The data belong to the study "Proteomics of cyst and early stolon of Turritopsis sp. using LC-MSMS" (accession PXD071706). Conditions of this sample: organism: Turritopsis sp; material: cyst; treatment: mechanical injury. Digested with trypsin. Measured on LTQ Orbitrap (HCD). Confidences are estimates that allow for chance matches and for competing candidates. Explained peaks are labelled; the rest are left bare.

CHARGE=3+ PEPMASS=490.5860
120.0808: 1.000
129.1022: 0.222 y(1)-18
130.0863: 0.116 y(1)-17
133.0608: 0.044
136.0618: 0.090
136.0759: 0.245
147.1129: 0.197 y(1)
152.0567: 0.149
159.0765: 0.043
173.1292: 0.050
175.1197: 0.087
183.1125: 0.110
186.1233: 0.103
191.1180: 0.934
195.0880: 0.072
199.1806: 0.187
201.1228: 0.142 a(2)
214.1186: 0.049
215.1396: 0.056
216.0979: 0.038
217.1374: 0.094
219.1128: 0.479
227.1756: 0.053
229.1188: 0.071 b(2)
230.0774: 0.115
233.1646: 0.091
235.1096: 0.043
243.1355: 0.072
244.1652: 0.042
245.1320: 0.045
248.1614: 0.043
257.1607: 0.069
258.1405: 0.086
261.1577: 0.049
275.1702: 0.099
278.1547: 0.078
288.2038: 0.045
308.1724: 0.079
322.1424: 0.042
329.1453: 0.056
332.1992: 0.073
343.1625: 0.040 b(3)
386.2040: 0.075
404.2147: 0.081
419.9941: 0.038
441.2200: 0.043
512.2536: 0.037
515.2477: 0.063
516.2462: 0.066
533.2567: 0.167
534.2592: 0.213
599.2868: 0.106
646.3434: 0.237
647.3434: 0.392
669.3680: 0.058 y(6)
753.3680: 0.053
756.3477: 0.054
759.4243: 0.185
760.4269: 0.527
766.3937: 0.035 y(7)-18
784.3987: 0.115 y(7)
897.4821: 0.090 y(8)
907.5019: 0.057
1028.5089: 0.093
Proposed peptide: LDNVMLDQSGHIK - highly likely
Modified residues: none | Elemental formula: C62H104N18O21S | Calculated mass: 1468.7344 Da | Matched intensity: 13% | Bond coverage: 6 of 12 | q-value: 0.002